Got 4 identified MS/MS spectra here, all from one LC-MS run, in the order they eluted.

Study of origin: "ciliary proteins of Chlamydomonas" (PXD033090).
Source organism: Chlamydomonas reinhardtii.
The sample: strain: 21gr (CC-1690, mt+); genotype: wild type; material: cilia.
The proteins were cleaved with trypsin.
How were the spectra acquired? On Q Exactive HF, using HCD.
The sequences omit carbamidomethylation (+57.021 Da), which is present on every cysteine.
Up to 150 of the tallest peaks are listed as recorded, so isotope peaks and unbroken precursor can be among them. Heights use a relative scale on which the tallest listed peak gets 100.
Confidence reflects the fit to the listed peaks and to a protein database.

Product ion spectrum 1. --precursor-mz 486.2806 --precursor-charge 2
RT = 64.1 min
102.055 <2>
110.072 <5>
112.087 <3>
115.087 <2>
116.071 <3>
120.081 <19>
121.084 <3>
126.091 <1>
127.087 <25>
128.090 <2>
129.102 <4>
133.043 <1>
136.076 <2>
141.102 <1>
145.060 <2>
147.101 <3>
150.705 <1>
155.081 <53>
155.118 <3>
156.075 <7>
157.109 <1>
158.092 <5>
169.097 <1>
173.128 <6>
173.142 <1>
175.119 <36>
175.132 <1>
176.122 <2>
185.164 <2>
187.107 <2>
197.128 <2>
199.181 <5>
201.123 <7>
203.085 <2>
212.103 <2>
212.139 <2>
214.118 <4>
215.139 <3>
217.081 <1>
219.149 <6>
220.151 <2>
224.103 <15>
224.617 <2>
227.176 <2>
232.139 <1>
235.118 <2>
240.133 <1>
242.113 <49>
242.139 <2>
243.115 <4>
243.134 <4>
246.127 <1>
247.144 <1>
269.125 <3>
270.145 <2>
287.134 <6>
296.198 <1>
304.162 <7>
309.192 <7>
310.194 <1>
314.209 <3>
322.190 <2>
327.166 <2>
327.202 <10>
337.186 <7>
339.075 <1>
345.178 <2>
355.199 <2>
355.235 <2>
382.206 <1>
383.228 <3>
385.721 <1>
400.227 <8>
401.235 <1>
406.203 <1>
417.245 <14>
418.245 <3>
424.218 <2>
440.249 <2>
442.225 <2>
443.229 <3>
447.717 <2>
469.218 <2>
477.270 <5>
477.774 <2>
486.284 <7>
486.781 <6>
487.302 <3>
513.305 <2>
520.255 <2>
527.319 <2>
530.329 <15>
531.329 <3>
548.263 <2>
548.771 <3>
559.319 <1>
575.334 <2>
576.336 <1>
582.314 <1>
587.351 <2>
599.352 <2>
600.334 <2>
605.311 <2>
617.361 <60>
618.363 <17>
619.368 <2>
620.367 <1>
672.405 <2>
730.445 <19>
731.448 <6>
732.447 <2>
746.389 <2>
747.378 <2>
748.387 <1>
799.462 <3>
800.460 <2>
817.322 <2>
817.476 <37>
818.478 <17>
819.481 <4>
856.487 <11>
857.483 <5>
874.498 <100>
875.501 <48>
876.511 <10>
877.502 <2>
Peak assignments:
- 175.119: y1
- 304.162: y2
- 417.245: y3
- 530.329: y4
- 617.361: y5
- 730.445: y6
- 817.476: y7
- 874.498: y8
- 155.081: b2
- 242.113: b3
- 355.199: b4
- 442.225: b5
- 157.109: y1-H2O
- 158.092: y1-NH3
- 287.134: y2-NH3
- 513.305: y4-NH3
- 599.352: y5-H2O
- 600.334: y5-NH3
- 799.462: y7-H2O
- 856.487: y8-H2O
- 224.103: b3-H2O
- 337.186: b4-H2O
- 424.218: b5-H2O
- 127.087: a2
- 214.118: a3
- 327.202: a4
- 477.270: prec-H2O(2+)
- 145.060: internal GS
- 173.128: internal SL-CO
- 199.181: internal LL-CO
- 201.123: internal SL
- 215.139: internal LE-CO
- 227.176: internal LL
- 243.134: internal LE
- 296.198: internal LSL-H2O
- 314.209: internal LSL
- 345.178: internal GSLS
- 102.055: immonium E
- 112.087: immonium R-NH3
- 128.090: a2 13C
- 176.122: y1 13C
- 243.115: b3 13C
- 418.245: y3 13C
- 477.774: prec-H2O(2+) 13C
- 531.329: y4 13C
- 618.363: y5 13C
- 619.368: y5 13C2
- 620.367: y5 13C3
- 731.448: y6 13C
- 732.447: y6 13C2
- 800.460: y7-H2O 13C
- 818.478: y7 13C
- 819.481: y7 13C2
- 857.483: y8-H2O 13C
- 875.501: y8 13C
- 876.511: y8 13C2
Rank 1: PGSLSLLER [firm, 99%]
Modified residues: none
Chemical formula: C42H74N12O14
Calculated monoisotopic mass: 970.5447 Da
Precursor mass error: +2.0 ppm
Explained intensity: 79%
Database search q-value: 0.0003
Precursor neutral mass: 970.547 Da

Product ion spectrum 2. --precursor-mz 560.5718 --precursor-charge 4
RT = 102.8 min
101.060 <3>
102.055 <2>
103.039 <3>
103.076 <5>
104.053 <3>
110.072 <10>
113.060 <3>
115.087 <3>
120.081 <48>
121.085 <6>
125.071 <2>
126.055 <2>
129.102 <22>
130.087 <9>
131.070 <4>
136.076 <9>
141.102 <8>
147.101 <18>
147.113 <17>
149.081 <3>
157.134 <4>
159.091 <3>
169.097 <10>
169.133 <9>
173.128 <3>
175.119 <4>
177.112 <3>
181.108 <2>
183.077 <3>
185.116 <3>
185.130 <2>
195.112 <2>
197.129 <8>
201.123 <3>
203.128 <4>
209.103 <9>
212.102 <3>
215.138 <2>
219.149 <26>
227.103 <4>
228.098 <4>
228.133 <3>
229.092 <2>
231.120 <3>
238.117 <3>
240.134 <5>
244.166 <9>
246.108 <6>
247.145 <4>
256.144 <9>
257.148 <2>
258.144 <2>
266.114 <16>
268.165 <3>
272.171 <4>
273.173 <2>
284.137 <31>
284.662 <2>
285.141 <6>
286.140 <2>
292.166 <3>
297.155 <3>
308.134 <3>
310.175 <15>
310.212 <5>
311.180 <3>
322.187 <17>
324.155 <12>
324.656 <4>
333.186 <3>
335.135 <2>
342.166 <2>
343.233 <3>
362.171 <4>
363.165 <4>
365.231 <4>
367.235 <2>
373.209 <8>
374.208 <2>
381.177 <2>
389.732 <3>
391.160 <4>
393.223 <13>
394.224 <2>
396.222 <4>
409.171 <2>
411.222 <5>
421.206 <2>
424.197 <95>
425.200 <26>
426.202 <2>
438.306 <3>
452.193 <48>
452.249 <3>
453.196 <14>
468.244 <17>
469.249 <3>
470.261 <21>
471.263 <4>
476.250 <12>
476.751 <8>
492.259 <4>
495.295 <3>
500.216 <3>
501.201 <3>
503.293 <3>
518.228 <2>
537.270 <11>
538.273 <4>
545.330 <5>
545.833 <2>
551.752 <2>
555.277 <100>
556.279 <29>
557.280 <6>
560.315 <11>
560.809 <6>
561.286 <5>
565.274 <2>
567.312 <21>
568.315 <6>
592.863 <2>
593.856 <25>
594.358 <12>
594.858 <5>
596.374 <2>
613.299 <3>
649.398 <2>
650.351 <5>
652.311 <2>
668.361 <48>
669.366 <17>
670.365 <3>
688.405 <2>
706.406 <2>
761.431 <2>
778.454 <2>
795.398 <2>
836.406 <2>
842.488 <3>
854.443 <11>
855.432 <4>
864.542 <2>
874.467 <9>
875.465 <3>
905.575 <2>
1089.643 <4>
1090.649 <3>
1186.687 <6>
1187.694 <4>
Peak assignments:
- 147.113: y1
- 373.209: y3
- 470.261: y4
- 567.312: y5
- 795.398: y7
- 185.130: b2
- 322.187: b3
- 393.223: b4
- 761.431: b8
- 592.863: b12(2+)
- 649.398: b13(2+)
- 129.102: y1-H2O
- 130.087: y1-NH3
- 258.144: y2-H2O
- 452.249: y4-H2O
- 842.488: b9-H2O
- 157.134: a2
- 365.231: a4
- 102.055: immonium E
- 110.072: immonium H
- 120.081: immonium F
- 121.085: immonium F 13C
- 394.224: b4 13C
- 471.263: y4 13C
- 568.315: y5 13C
Rank 1: LAHAPLGTVKPVLFNNPPPEK [good, 90%]
Modified residues: none
Chemical formula: C105H167N27O27
Calculated monoisotopic mass: 2238.2525 Da
Precursor mass error: +2.5 ppm
Explained intensity: 19%
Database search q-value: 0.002
Precursor neutral mass: 2238.258 Da

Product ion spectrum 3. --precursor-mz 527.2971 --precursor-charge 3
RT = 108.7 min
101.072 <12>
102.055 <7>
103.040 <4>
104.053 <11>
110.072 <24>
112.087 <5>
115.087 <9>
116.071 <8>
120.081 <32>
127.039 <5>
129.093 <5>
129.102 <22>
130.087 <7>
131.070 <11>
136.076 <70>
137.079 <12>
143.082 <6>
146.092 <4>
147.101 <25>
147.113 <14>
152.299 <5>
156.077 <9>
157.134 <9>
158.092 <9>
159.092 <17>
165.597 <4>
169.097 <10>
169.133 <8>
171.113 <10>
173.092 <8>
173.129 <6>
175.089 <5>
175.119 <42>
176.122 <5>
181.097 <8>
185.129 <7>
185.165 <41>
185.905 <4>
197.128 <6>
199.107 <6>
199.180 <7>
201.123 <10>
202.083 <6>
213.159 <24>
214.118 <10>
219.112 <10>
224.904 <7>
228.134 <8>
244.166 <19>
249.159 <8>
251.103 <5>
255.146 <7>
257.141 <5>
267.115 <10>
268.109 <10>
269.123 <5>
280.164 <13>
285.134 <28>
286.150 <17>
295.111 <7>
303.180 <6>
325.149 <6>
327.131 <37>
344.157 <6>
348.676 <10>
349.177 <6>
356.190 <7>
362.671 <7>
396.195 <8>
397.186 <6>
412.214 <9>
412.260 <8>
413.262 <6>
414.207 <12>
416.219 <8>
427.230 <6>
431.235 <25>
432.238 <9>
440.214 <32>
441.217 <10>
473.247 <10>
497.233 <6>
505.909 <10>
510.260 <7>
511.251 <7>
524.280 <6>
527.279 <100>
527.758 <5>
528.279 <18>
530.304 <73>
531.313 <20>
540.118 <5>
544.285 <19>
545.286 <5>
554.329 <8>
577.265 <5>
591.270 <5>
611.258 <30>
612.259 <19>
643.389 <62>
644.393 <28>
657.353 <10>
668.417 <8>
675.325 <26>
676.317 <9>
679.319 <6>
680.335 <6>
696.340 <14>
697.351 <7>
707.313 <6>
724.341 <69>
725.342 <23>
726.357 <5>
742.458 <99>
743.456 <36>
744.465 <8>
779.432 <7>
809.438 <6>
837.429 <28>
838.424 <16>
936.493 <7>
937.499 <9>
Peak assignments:
- 175.119: y1
- 303.180: y2
- 431.235: y3
- 530.304: y4
- 643.389: y5
- 742.458: y6
- 285.134: b2
- 611.258: b5
- 724.341: b6
- 362.671: b6(2+)
- 837.429: b7
- 936.493: b8
- 158.092: y1-NH3
- 286.150: y2-NH3
- 414.207: y3-NH3
- 707.313: b6-NH3
- 257.141: a2
- 327.131: internal PDN
- 356.190: internal VQQ
- 440.214: internal PDNL
- 101.072: immonium Q
- 110.072: immonium H
- 112.087: immonium R-NH3
- 120.081: immonium F
- 176.122: y1 13C
- 432.238: y3 13C
- 441.217: internal PDNL 13C
- 531.313: y4 13C
- 612.259: b5 13C
- 644.393: y5 13C
- 725.342: b6 13C
- 743.456: y6 13C
- 744.465: y6 13C2
- 937.499: b8 13C
Rank 1: FHPDNLIVIVQQR with an M+1 precursor [firm, 99%]
Modified residues: none
Chemical formula: C72H115N21O19
Calculated monoisotopic mass: 1577.8678 Da
Explained intensity: 47%
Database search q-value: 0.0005
Precursor neutral mass: 1578.869 Da (M+1 peak)

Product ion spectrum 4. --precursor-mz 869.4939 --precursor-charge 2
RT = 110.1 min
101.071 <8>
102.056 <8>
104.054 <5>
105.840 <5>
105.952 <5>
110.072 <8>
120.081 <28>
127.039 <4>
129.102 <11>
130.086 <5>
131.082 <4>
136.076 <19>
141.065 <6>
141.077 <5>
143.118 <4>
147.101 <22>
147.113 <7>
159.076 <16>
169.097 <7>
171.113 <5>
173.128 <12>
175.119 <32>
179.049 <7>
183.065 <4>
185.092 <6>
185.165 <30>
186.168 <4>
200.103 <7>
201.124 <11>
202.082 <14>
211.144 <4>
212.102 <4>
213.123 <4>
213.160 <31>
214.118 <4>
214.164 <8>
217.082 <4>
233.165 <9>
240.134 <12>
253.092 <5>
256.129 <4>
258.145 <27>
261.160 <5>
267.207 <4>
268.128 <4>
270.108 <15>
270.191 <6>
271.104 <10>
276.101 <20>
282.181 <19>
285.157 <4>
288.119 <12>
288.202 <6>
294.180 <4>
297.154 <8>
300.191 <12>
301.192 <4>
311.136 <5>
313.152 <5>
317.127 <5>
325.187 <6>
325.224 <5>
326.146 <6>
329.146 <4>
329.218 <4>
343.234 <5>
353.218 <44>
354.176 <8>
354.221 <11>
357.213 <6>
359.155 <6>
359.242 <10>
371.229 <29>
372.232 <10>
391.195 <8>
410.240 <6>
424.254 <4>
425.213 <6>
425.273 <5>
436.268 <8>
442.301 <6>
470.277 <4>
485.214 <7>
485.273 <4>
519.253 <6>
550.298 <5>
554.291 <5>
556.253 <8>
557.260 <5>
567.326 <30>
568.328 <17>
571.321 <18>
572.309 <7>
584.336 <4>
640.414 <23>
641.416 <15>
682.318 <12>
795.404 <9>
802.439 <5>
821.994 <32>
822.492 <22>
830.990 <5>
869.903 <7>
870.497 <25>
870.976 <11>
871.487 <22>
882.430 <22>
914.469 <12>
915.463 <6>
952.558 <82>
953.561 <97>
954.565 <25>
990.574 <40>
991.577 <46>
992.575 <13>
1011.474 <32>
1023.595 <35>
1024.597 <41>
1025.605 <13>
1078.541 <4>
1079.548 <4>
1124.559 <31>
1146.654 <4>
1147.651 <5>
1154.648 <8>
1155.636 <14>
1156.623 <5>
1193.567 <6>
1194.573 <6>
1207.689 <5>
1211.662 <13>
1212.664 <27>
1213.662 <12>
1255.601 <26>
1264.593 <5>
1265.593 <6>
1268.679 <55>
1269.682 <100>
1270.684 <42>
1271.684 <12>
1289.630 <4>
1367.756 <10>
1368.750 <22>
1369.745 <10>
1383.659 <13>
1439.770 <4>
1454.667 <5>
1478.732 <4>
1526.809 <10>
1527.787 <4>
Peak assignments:
- 175.119: y1
- 288.202: y2
- 359.242: y3
- 640.414: y6
- 952.558: y9
- 1023.595: y10
- 1211.662: y12
- 1268.679: y13
- 1367.756: y14
- 213.160: b2
- 300.191: b3
- 371.229: b4
- 584.336: b7
- 270.191: y2-H2O
- 282.181: b3-H2O
- 353.218: b4-H2O
- 185.165: a2
- 343.234: a4
- 214.118: internal VGG
- 240.134: internal VSA-H2O
- 256.129: internal APS
- 258.145: internal VSA
- 285.157: internal AVGG
- 297.154: internal QPA
- 313.152: internal PSQ
- 317.127: internal GGMA
- 357.213: internal VSAV
- 410.240: internal QPAL
- 101.071: immonium Q
- 104.054: immonium M
- 186.168: a2 13C
- 214.164: b2 13C
- 301.192: b3 13C
- 354.221: b4-H2O 13C
- 372.232: b4 13C
- 641.416: y6 13C
- 953.561: y9 13C
- 954.565: y9 13C2
- 1024.597: y10 13C
- 1025.605: y10 13C2
Rank 1: LVSAVGGMAPSQPALALR [firm, 99%]
Modified residues: none
Chemical formula: C76H132N22O22S
Calculated monoisotopic mass: 1736.9607 Da
Precursor mass error: +7.2 ppm
Explained intensity: 38%
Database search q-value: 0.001
Precursor neutral mass: 1736.973 Da